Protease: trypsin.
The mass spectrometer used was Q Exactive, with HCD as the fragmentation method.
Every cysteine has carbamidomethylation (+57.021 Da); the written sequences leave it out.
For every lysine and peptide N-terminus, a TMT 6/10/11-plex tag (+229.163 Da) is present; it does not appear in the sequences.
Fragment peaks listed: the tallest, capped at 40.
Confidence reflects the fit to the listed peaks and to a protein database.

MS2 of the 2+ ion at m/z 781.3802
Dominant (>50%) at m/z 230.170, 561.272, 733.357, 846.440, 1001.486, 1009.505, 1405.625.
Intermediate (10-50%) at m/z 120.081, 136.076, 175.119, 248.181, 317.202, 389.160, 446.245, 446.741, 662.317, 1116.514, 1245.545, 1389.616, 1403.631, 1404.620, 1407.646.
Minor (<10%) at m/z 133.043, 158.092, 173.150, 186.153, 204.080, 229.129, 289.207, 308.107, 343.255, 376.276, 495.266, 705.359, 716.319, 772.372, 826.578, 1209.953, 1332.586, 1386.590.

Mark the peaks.
- y1 +R, 175.119
- y5, 716.319
- y8 +TAL, 1001.486
- y9 +D, 1116.514
- b1 +S, 317.202
- b2 +E, 446.245
- b3 +D, 561.272
- b4 +T, 662.317
- b5 +A, 733.357
- b6 +L, 846.440
- b7 +Y, 1009.505
- y1-NH3, 158.092
- y2-NH3, 229.129
- y3-NH3, 389.160
- a1, 289.207
- a5, 705.359
- prec-H2O(2+), 772.372
- internal FC, 308.107
- F immonium, 120.081
- C(cam) immonium, 133.043
- Y immonium, 136.076
- intact tag, 230.170

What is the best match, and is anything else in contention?
SEDTALYFCAR (0.99)

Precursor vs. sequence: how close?
The expected m/z is 781.3795, making the error +0.8 ppm.

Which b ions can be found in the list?
b1, b2, b3, b4, b5, b6 and b7.

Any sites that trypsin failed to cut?
No site was missed.